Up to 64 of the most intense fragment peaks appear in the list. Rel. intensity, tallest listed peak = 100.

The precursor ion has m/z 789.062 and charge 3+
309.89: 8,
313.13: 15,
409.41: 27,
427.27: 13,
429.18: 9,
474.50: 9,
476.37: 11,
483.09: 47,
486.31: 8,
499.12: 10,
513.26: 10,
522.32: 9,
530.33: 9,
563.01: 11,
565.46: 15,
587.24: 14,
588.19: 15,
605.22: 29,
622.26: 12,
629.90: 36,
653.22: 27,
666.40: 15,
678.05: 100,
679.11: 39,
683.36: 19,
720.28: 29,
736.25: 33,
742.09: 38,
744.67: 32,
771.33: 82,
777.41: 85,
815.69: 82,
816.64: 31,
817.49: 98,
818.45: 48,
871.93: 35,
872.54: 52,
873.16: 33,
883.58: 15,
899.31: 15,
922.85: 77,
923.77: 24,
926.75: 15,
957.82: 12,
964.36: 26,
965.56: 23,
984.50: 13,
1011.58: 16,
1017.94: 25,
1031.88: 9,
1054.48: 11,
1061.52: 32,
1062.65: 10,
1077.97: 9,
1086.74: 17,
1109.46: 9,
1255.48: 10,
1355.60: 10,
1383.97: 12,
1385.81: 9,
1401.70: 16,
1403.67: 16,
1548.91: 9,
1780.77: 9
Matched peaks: y7 at 720.28; y8 +P at 817.49; y8++ at 409.41; y9 +F at 964.36; y9++ at 483.09; y13++ at 678.05; y14++ +K at 742.09; y15++ +F at 815.69; y16++ +L at 871.93; y17++ +T at 922.85; y18++ +W(kyn) at 1017.94; y19++ +S at 1061.52; b4 at 522.32; b6 +TL at 736.25; b7 +F at 883.58; b8 +K at 1011.58; b12 at 1401.70; b13 +F at 1548.91; b5-H2O at 605.22; y8 M+1 at 818.45
Proposed peptides:
1. EDSW(kyn)TLFKPPPVFPVDNSSAK, 90%
Elemental formula: C109H161N25O34
Calculated mass: 2364.1638 Da
Intensity explained: 48%
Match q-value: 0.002
Protein match: FMR1-interacting protein NUFIP2 (NUFIP2, Q7Z417)
Organism: Homo sapiens

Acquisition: Derived from Homo sapiens. Proteins were digested with trypsin. Fragments were measured at unit resolution, so match them within 0.5 m/z.